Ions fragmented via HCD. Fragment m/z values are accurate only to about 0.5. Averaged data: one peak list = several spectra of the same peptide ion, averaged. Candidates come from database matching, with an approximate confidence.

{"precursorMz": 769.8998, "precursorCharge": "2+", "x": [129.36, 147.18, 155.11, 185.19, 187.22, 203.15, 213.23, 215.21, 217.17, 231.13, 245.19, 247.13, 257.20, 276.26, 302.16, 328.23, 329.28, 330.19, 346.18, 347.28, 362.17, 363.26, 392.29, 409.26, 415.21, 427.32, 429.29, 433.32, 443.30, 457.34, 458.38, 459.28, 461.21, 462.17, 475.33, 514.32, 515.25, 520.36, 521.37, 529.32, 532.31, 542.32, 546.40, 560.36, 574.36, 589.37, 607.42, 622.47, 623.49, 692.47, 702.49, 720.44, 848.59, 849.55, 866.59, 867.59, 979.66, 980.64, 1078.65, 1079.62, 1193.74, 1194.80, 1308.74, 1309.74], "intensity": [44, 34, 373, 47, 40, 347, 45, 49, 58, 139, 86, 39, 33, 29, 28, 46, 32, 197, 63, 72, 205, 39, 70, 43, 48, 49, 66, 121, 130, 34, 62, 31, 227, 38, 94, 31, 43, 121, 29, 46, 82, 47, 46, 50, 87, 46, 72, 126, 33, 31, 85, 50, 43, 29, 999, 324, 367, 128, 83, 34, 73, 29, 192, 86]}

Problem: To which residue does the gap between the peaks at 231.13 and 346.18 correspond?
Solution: It works out to 115.05, which fits aspartate (D) (residue mass 115.03).

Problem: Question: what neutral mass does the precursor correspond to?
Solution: Neutral mass = 2 × (m/z − 1.00728) = 1537.785 Da.

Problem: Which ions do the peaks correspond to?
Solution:
y1 +K 147.18
y3 +SL 347.28
y4 +Q 475.33
y5 +F 622.47
y7 +PF 866.59
y8 +L 979.66
y9 +V 1078.65
y10 +D 1193.74
y11 +D 1308.74
y12^2 +M 720.44
b2 +VM 231.13
b3 +D 346.18
b4 +D 461.21
b5 +V 560.36
y3-NH3 330.19
y4-H2O 457.34
y4-NH3 458.38
y7-H2O 848.59
b2-H2O 213.23
b3-H2O 328.23
b4-H2O 443.30
b5-H2O 542.32
a2 203.15
a4 433.32
a5 532.31
b4 isotope 462.17
y5 isotope 623.49
y7 isotope 867.59
y8 isotope 980.64
y9 isotope 1079.62
y10 isotope 1194.80
y11 isotope 1309.74

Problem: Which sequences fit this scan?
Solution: VMDDVLPFFQSLK
Match confidence: 0.99

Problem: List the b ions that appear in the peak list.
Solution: b2, b3, b4 and b5.

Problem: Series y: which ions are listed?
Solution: y1, y3, y4, y5, y7, y8, y9, y10, y11 and y12.